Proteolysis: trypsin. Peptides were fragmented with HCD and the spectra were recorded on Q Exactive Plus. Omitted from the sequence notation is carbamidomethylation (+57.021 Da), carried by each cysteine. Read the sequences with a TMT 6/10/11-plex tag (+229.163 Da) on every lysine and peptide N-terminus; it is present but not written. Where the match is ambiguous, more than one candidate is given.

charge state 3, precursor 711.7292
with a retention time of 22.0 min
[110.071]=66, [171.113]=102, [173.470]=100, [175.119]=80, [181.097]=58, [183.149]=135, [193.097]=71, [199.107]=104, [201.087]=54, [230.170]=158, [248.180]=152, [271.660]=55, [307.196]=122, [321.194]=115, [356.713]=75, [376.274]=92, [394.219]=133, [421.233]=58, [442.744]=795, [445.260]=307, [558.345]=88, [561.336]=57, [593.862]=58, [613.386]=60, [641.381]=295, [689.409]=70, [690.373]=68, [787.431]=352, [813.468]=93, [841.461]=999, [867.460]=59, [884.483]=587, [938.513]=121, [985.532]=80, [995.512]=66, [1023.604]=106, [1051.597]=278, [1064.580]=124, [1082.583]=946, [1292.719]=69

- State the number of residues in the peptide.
  Its length is 18 residues.

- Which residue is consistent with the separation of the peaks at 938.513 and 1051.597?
  Gap: 113.084 | Match: leucine or isoleucine (L/I) | Residue mass: 113.084

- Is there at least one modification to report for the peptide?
  Modifications to report: none.

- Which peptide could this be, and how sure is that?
  #1 SQPVAEPLPTPPESSVLR	99%

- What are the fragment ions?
  - 171.11: internal-VA
- 175.12: y1
- 181.10: internal-PT-H2O
- 199.11: internal-PT
- 201.09: internal-AE
- 230.17: intact tag
- 394.22: y7++
- 442.74: y8++
- 445.26: b2
- 561.34: y5
- 613.39: a4
- 641.38: b4
- 690.37: y6
- 787.43: y7
- 813.47: a6
- 841.46: b6
- 867.46: y8-NH3
- 884.48: y8
- 938.51: b7
- 985.53: y9
- 1023.60: a8
- 1051.60: b8
- 1064.58: y10-H2O
- 1082.58: y10
- 1292.72: y12

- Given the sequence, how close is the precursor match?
  Calc. m/z 711.7300, error -1.1 ppm.

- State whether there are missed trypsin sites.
  The peptide contains none.

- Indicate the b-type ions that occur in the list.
  b2, b4, b6, b7 and b8.

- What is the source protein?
  Putative 40S ribosomal protein (CTHT_0018890, G0S2Y0, Chaetomium thermophilum), residues 566 to 583.